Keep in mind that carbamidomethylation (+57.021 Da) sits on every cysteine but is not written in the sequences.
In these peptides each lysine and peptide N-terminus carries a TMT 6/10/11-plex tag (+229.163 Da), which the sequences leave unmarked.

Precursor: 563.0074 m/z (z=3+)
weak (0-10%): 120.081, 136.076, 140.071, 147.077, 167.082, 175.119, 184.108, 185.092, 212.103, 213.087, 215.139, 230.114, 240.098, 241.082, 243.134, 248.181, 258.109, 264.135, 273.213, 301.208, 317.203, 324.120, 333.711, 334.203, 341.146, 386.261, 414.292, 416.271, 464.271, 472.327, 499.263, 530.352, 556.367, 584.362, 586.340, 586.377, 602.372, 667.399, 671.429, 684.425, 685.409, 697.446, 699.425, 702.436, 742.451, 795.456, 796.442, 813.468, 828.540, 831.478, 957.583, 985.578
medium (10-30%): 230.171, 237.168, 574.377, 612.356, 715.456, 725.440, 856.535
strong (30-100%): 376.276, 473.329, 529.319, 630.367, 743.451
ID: ALDTLLEQTPK
Estimated confidence: 0.99
PTMs: only the fixed ones | Calculated mass: 1685.9969 Da | Explained intensity: 86% | Bond coverage: 10 of 10 | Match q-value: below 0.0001 | From protein: DmX-like protein 2 (Dmxl2, Q8BPN8) | Protein positions: 1810-1820 | Precursor neutral mass: 1686.000 Da
Interpreted peaks:
QT-H2O internal: 212.103
TL internal: 215.139
QT internal: 230.114
intact tag: 230.171
y2 2+: 237.168
EQ-H2O internal: 240.098
LE internal: 243.134
EQ internal: 258.109
a1: 273.213
b1: 301.208
y1: 376.276
b2: 414.292
y6-NH3 2+: 464.271
y2: 473.329
b3: 529.319
y3-H2O: 556.367
y3: 574.377
a4: 602.372
b4-H2O: 612.356
b4: 630.367
y4-H2O: 684.425
y4-NH3: 685.409
y4: 702.436
a5: 715.456
b5-H2O: 725.440
b5: 743.451
y5-H2O: 813.468
a6: 828.540
y5: 831.478
b6: 856.535
a7: 957.583
b7: 985.578

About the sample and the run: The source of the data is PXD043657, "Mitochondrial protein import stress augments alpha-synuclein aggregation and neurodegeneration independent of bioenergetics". In terms of species, the sample is from Mus musculus. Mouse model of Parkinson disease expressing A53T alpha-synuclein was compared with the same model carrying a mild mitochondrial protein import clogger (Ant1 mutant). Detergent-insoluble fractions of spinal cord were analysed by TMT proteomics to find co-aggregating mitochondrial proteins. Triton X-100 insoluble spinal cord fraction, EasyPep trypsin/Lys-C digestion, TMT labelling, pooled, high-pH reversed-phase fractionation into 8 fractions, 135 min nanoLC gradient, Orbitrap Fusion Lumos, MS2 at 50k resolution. Proteins were cut into peptides with trypsin. Analysis was carried out on Orbitrap Fusion Lumos.